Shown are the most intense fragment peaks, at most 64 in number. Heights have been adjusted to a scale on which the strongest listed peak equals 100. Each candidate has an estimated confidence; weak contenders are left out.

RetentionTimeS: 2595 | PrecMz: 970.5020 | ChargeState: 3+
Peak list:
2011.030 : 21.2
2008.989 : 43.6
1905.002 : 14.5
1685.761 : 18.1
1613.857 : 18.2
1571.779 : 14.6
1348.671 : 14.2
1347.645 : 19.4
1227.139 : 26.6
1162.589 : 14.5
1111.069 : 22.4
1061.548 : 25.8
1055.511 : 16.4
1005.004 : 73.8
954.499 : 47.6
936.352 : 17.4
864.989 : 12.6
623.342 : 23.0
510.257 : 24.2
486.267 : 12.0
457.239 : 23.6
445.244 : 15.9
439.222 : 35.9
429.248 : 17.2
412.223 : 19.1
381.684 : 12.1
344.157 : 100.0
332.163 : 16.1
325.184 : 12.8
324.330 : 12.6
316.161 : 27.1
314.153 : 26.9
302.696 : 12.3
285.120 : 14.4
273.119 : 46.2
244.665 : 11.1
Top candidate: SANAIMTVIPLLNSHTYEPYALAYEK, 0.90
Mods: none | Monoisotopic mass: 2908.4681 Da | Bond coverage: 12 of 25 | Observed mass: 2908.484 Da
Peak assignments:
b3+	273.119
internal MTV-H2O	314.153
a4+	316.161
internal MTV	332.163
b4+	344.157
a5+	429.248
y3+	439.222
internal PYAL	445.244
b5+	457.239
y4+	510.257
y5+	623.342
y8+	954.499
y17++	1005.004
y18++	1061.548
y19++	1111.069
y21++	1227.139
y11+	1347.645
y14+	1685.761
y17+	2008.989

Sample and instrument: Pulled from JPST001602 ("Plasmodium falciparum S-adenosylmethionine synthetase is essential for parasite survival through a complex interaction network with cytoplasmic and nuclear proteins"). Experimental condition: organism: Plasmodium falciparum; strain: NF54; extract: streptavidin pull-down of biotinylated proteins; method: nanoLC-MS/MS Orbitrap Exploris 480 DDA positive mode. Digest: trypsin. Fragmentation method: HCD.